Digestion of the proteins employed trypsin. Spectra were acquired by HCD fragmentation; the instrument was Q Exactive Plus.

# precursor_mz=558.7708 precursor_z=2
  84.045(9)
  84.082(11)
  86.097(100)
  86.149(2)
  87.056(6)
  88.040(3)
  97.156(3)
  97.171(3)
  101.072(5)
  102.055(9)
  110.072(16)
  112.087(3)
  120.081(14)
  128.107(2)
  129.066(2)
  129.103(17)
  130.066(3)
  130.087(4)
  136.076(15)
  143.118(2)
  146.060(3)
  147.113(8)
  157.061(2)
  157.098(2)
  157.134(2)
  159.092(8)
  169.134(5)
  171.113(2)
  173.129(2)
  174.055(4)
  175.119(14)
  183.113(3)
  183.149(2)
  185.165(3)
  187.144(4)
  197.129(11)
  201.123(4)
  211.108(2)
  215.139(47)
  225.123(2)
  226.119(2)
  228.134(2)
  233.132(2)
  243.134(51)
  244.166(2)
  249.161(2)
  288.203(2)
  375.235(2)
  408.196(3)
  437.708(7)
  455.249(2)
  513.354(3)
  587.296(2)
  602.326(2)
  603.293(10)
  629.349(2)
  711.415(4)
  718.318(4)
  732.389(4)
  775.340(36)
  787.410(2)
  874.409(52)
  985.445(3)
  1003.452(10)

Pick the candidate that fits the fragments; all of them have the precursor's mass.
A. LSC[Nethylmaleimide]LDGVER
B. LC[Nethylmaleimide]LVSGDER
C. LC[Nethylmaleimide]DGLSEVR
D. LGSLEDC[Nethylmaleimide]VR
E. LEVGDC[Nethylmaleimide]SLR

Answer: E

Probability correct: 0.99
What each peak is:
imm E-H2O	84.045
imm L/I	86.097
imm D	88.040
imm E	102.055
imm R-NH3	112.087
internal VG-CO	129.103
internal VG	157.098
internal SL-CO	173.129
y1	175.119
internal SL-H2O	183.113
internal SL	201.123
a2	215.139
b2-H2O	225.123
b2	243.134
y2	288.203
y3	375.235
y7²⁺	437.708
y4	603.293
y5	718.318
y6	775.340
y7	874.409
y8-H2O	985.445
y8	1003.452